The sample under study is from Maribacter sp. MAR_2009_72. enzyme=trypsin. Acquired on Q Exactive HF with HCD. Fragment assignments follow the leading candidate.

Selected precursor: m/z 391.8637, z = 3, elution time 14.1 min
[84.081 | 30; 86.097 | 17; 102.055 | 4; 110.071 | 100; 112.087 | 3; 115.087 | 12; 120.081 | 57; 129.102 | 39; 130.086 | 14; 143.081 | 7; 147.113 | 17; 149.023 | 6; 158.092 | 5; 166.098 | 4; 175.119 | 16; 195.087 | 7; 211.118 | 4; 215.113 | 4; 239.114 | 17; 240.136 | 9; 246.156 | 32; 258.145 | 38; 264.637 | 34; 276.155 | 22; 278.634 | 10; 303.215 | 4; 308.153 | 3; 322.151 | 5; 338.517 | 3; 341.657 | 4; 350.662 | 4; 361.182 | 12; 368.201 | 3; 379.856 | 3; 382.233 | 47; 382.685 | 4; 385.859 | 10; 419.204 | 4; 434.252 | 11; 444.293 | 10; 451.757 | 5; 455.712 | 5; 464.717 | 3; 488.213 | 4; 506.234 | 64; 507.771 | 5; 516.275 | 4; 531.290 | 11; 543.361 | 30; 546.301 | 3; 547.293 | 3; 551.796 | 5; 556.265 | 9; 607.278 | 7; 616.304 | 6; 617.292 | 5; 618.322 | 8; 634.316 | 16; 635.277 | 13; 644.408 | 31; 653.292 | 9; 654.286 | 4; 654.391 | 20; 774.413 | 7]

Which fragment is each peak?
y1 +R at 175.12; y2 +A at 246.16; y3 +D at 361.18; y5 +GI at 531.29; y6 +S at 618.32; b3 +FRD at 419.20; b4 +H at 556.27; b4++ at 278.63; b5++ +S at 322.15; b6++ +G at 350.66; b8++ +ID at 464.72; y1-NH3 at 158.09; b6-H2O++ at 341.66; b8-H2O++ at 455.71; precursor-H2O+++ at 385.86; internal-SGI-H2O at 240.14; internal-SGI at 258.15; immonium L/I at 86.10; immonium H at 110.07; immonium R-NH3 at 112.09; immonium F at 120.08

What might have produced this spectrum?
1. FRDHSGIDAR (prob. 0.99)